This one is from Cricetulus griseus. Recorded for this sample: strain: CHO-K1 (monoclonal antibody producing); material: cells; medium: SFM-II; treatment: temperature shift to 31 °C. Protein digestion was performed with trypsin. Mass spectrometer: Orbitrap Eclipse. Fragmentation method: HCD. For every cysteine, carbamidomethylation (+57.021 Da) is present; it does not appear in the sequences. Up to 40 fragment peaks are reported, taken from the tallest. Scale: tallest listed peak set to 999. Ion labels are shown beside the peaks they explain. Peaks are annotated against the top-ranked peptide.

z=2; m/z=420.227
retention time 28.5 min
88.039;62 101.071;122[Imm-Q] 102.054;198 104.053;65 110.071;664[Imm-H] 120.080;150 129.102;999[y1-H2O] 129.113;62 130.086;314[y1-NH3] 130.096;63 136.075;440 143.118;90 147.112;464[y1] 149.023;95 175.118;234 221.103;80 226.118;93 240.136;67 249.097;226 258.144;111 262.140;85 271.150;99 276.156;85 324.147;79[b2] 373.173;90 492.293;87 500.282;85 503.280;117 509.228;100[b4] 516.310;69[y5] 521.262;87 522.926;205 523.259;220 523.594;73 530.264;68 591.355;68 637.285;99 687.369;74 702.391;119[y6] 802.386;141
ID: HWGQIAK [very high, 98%]
PTMs: none
Formula: C39H58N12O9
Monoisotopic mass: 838.4450 Da
Share of listed intensity explained: 44%
Cleavages seen: 4 of 6
Order taken from the database: G3-Q4, I5-A6